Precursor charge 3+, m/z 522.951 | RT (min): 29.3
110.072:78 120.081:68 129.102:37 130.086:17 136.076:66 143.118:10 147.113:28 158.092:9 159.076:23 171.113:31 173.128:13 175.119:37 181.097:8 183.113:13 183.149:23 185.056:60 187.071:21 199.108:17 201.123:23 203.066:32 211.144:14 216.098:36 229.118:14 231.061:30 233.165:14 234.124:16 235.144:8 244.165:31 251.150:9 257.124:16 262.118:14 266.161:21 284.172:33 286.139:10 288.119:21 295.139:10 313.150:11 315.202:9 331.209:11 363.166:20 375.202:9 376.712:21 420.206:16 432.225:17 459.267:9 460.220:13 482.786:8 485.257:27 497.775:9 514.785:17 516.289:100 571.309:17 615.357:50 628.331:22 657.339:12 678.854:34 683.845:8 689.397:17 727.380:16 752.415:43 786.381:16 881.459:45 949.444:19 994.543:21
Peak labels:
110.072  Imm-H
120.081  Imm-F
158.092  y1-NH3
171.113  internal-PT-CO
175.119  y1
181.097  internal-PT-H2O
183.149  a2
199.108  internal-PT
211.144  b2
216.098  internal-TN
234.124  internal-NF-CO
262.118  internal-NF
295.139  internal-PTN-H2O
313.150  internal-PTN
331.209  y3
363.166  internal-TNF
375.202  internal-NFI
376.712  y7 2+
432.225  y8-H2O 2+
459.267  y4
460.220  internal-PTNF
485.257  y13 3+
497.775  y9 2+
516.289  y5
571.309  y10 2+
615.357  y6
628.331  y11 2+
678.854  y12 2+
727.380  y13 2+
752.415  y7
881.459  y8
994.543  y9
Suggested sequence: LPTNFIEHVGQGVR
Probability correct: 99%
Could also be: none
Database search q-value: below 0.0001
Protein: Metallopeptidase (VSAL_I2990, B6EGV8)
Protein's organism: Aliivibrio salmonicida

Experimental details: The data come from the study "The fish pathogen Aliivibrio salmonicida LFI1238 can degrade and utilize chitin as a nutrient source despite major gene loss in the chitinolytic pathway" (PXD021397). The sample is from Aliivibrio salmonicida LFI1238. The study tests whether the fish pathogen Aliivibrio salmonicida LFI1238 can degrade and use chitin despite gene decay in its chitinolytic pathway. Proteomics was done on cultures grown on beta-chitin as the sole carbon source, split into supernatant, cell pellet and substrate-bound fractions, to detect the chitinase and lytic polysaccharide monooxygenases. Recorded for this sample: strain: LFI1238; medium: minimal medium with 1% beta-chitin as sole carbon source; time: mid-exponential phase. Enzyme: trypsin. Mass spectrometer Q Exactive, fragmentation HCD.